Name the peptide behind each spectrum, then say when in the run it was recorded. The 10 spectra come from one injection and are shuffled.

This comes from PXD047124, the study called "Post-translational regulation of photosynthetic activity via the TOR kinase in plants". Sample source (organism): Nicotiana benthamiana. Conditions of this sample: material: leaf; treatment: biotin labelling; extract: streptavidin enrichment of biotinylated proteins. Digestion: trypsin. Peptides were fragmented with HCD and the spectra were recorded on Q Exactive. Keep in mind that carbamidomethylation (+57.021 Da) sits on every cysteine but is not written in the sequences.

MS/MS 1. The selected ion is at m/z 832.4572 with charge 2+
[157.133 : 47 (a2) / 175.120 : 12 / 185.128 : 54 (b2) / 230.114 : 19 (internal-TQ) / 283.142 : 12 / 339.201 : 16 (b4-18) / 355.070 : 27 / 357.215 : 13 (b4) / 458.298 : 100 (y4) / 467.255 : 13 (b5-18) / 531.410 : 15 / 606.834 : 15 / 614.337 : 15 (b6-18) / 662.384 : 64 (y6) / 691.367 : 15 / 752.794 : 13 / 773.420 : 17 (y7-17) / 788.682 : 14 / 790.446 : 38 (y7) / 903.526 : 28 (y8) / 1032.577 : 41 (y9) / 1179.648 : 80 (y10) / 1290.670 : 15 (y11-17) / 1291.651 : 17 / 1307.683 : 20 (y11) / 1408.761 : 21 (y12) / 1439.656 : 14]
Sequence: ALATQFELQGFPTIK
Probability: 99%
Elution time: 40.5 minutes

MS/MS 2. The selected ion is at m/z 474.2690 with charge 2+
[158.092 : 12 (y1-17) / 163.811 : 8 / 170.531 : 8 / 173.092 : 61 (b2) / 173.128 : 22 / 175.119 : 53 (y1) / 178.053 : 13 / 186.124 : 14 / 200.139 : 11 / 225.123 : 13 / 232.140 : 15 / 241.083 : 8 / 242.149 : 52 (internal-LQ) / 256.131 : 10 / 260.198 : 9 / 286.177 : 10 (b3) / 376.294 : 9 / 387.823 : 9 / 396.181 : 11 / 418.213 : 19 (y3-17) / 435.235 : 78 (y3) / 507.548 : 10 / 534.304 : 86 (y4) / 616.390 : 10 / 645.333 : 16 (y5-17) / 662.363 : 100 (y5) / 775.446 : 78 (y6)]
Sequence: TALQVPYR
Probability: 99%
Elution time: 20.1 minutes

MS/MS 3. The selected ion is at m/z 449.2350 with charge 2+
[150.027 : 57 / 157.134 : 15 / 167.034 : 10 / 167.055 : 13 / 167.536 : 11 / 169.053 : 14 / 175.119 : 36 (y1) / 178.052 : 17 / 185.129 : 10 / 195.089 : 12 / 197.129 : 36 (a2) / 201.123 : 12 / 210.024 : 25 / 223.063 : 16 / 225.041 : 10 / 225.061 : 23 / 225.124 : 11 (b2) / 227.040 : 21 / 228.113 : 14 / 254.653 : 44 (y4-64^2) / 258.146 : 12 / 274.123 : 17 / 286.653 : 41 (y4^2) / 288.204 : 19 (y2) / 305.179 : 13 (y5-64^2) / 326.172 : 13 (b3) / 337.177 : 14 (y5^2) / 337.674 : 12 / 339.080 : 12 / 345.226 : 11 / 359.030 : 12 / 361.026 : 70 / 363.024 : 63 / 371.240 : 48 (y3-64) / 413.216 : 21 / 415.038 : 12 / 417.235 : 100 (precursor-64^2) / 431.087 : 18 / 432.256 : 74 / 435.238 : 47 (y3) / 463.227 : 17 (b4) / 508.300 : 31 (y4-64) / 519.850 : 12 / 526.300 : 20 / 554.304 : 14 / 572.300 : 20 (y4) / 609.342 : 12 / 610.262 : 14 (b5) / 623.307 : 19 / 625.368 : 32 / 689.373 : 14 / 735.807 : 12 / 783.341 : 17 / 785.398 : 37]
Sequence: (pyro)-QITHM(ox)IR
Probability: 99%
Probable co-eluting peptide: LCVLHEK (2+, m/z 449.74): b2 274.123, y3 413.216, y4 526.300, y5 625.368, y6 785.398
Elution time: 15.7 minutes

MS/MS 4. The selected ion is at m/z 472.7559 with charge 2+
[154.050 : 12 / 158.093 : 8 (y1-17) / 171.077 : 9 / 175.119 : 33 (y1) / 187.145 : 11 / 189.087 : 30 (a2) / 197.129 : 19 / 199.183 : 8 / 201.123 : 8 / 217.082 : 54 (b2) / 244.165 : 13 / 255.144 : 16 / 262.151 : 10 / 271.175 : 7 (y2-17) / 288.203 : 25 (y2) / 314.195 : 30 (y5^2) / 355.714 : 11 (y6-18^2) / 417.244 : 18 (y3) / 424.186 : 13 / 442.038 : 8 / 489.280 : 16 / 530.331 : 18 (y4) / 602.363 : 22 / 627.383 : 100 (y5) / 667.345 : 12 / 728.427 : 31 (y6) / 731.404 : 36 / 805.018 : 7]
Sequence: SETPIELR
Probability: 99%
Elution time: 18.0 minutes

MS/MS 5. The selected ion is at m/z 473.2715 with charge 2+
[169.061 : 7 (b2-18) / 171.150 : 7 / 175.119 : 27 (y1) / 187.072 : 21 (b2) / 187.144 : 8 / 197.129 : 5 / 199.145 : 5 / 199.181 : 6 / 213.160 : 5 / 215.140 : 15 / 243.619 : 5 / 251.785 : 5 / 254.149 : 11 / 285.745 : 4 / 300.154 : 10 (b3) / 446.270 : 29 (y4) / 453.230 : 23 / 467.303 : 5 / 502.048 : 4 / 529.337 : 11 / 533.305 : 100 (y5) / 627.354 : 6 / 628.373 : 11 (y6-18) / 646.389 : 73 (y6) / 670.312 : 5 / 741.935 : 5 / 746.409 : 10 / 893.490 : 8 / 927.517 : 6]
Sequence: EGILSSLAR
Probability: 99%
Elution time: 28.5 minutes

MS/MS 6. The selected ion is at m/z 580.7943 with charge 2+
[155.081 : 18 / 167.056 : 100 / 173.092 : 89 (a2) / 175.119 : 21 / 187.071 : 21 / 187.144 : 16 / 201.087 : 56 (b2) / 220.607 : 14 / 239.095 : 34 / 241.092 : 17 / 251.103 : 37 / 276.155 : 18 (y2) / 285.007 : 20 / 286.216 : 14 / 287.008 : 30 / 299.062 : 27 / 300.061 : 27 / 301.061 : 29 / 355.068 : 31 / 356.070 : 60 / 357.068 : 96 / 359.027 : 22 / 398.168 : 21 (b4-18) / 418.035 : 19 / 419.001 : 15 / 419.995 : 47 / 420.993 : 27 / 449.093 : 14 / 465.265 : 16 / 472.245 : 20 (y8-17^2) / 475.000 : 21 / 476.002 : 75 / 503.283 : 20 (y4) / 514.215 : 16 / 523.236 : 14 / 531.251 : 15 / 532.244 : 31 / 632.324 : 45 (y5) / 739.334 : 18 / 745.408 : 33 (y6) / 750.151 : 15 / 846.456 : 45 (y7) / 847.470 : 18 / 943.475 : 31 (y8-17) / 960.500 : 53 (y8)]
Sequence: AENTLENLEK
Probability: 99%
Elution time: 18.2 minutes

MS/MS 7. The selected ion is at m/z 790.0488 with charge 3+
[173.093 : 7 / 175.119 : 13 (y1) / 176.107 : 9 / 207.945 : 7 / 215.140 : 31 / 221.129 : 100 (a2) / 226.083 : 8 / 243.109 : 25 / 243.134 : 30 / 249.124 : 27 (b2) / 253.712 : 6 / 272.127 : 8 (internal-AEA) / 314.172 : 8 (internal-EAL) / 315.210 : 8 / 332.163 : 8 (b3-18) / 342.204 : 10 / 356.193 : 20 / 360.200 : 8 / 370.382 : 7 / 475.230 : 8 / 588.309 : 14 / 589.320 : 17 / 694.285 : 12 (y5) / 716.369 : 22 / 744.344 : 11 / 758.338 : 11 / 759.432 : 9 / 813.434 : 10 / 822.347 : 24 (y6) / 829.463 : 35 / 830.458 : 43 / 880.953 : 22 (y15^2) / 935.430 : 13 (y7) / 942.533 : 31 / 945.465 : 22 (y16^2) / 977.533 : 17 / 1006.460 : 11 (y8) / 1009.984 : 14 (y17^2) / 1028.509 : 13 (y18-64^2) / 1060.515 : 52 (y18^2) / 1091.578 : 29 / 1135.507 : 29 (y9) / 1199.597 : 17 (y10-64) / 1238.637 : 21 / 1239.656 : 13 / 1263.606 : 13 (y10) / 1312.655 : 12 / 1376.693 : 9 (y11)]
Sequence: TFTEEAEALLKEAIQEQM(ox)DR
Probability: 99%
Elution time: 48.8 minutes

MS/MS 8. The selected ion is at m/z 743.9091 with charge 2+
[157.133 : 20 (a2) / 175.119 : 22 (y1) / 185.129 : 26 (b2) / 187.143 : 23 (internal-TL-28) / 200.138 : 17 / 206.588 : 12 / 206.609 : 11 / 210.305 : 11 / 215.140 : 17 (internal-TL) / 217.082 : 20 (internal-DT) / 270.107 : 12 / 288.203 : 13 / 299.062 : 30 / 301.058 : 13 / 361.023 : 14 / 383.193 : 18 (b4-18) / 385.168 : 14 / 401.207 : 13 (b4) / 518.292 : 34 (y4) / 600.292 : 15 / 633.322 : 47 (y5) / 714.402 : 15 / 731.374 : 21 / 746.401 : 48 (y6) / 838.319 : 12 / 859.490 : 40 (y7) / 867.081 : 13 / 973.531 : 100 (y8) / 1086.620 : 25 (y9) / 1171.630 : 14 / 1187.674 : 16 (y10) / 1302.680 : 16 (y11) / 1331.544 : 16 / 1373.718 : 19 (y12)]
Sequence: LADTLNLIDTIER
Probability: 99%
Elution time: 39.6 minutes

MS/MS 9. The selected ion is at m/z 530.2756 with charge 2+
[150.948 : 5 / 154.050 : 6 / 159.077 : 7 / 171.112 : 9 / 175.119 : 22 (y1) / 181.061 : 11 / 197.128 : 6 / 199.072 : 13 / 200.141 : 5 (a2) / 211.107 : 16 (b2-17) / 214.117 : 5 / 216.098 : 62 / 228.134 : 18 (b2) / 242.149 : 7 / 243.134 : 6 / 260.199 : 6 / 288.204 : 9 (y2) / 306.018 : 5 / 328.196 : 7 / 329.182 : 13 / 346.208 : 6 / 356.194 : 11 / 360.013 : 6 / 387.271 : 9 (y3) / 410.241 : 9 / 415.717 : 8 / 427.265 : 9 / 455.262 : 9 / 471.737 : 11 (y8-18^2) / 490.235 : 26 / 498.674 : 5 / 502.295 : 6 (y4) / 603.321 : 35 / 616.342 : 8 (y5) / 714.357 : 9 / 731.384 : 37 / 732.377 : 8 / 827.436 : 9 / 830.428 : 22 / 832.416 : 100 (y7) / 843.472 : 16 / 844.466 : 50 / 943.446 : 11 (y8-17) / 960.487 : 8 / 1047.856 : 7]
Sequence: VQSENDVIR
Probability: 99%
Elution time: 12.3 minutes

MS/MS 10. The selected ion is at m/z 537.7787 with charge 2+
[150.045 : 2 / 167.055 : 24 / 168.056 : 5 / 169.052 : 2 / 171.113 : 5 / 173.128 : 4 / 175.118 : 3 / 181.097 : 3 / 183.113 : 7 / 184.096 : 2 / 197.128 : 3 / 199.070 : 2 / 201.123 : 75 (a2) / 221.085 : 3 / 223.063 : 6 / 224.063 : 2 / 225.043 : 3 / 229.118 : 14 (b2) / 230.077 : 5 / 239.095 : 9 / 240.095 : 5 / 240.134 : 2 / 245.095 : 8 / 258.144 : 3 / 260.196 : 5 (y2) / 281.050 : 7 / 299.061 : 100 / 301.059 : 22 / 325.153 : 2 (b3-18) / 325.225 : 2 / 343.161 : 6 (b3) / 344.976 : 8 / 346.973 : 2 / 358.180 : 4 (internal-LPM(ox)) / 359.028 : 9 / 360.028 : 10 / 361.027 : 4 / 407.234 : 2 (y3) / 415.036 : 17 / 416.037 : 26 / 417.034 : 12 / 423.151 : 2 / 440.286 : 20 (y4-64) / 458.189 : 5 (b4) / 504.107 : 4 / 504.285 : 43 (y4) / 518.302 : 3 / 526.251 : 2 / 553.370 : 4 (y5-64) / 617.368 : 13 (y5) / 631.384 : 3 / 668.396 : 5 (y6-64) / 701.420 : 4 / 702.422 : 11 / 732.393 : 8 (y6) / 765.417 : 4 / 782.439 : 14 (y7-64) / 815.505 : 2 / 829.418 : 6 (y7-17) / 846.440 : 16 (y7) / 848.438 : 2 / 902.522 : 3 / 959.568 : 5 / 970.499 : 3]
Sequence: DLNDLPM(ox)LK
Probability: 99%
Elution time: 28.0 minutes